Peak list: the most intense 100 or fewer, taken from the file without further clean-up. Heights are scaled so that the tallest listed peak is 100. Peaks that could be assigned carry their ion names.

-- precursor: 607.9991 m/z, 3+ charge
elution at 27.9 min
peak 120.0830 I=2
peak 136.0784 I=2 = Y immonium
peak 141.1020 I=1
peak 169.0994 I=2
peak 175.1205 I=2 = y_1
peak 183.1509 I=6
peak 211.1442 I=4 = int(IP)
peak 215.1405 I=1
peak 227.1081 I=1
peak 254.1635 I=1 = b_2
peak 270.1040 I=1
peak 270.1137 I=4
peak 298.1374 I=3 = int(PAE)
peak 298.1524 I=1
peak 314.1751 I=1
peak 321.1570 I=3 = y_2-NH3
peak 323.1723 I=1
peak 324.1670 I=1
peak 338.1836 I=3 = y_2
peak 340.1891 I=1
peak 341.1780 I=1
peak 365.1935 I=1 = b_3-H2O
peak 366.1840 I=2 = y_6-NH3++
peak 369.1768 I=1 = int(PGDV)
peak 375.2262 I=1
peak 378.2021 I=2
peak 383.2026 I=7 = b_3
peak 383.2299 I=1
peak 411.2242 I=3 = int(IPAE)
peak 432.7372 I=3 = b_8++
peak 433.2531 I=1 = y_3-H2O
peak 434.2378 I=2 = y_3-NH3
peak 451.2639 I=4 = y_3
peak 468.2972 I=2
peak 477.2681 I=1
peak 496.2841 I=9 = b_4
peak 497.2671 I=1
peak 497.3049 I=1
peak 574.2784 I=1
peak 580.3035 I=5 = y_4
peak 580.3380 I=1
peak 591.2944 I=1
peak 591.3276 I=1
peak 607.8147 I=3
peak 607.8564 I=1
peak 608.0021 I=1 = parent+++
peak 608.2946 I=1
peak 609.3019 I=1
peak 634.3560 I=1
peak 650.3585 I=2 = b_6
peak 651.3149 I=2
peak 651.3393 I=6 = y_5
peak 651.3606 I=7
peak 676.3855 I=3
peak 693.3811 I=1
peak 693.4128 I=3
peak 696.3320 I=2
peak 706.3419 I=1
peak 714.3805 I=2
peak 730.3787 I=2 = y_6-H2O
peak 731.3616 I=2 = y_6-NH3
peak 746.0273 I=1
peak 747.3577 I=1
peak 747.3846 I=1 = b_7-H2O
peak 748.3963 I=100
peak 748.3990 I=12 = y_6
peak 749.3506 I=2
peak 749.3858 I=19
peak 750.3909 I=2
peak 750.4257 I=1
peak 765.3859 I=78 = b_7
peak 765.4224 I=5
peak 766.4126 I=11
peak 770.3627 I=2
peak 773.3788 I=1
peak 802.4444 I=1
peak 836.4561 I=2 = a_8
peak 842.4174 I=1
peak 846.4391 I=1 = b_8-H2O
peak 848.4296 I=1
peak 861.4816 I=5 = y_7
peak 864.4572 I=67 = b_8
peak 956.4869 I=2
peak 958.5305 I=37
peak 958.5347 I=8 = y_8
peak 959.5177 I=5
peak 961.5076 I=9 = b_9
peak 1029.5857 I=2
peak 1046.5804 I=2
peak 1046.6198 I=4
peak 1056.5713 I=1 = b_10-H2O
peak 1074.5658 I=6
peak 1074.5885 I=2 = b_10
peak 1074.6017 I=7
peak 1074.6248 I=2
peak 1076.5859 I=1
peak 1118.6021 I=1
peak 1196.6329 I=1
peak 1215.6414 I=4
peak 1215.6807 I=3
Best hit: RPEIPGDVPIPAEIYR
ID confidence: 99%
Close rivals: none found
Modified residues: none; Precursor error: -1.7 ppm; Bond coverage: 13 of 15; From protein: Basement membrane-specific heparan sulfate proteoglycan core protein (TcWFU_005152, A0ABR4QRE0); Location: 7374-7389; Order not shown by the fragments: R1-P2, P5-G6

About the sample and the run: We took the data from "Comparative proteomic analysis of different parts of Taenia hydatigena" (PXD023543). Organism: Taenia hydatigena. Enzyme used for proteolysis: trypsin. MS/MS acquired on TripleTOF 5600.